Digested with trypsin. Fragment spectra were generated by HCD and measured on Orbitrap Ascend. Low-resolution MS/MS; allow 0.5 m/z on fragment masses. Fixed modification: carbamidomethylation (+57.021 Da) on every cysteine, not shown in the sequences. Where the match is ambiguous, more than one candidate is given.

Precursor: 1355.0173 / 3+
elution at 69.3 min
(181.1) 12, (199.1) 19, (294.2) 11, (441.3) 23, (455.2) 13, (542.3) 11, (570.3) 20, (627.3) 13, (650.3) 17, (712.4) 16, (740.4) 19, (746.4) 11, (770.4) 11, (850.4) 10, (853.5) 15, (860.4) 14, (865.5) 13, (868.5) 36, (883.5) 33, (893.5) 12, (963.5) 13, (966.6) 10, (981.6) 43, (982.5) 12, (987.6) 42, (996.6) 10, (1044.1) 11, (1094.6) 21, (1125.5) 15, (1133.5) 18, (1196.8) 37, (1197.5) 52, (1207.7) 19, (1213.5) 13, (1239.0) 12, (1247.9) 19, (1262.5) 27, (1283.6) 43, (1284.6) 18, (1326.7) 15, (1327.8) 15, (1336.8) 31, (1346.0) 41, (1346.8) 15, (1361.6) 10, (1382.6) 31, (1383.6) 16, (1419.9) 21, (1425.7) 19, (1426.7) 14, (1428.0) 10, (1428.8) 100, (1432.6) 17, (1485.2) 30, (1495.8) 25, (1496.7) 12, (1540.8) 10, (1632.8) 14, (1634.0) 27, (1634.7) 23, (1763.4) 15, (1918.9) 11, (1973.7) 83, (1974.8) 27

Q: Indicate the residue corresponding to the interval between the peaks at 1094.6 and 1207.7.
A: For a gap of 113.1, the match is leucine or isoleucine (L/I), with residue mass 113.1.

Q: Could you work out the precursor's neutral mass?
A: 4062.030 Da. Working: subtract the proton mass 1.00728 from the m/z, then multiply by 3.

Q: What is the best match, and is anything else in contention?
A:
1. IIPTLEEGLQLPSPTATSQLPLESDAVECLNYQHYK[Label:13C(6)15N(2)] (confident, 99%)

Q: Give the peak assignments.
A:
a2 199.1
y3 455.2
y5 746.4
b8 853.5
y6 860.4
b9 966.6
y16²⁺ 987.6
y17²⁺ 1044.1
b10 1094.6
y8 1133.5
b11 1207.7
y9 1262.5
y23²⁺ 1336.8
y10 1361.6
y25²⁺ 1428.8
y11 1432.6
y26²⁺ 1485.2
y13 1634.7
y31²⁺ 1763.4
y34²⁺ 1918.9
y16 1973.7
y16+i 1974.8

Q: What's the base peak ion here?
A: m/z 1428.8 = y25²⁺; the last 25 residues (PSPTATSQLPLESDAVECLNYQHYK), charge 2+.

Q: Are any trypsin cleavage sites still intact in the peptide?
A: No site was missed.

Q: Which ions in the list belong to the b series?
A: b8, b9, b10 and b11.

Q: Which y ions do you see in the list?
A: y3, y5, y6, y8, y9, y10, y11, y13, y16, y17, y23, y25, y26, y31 and y34.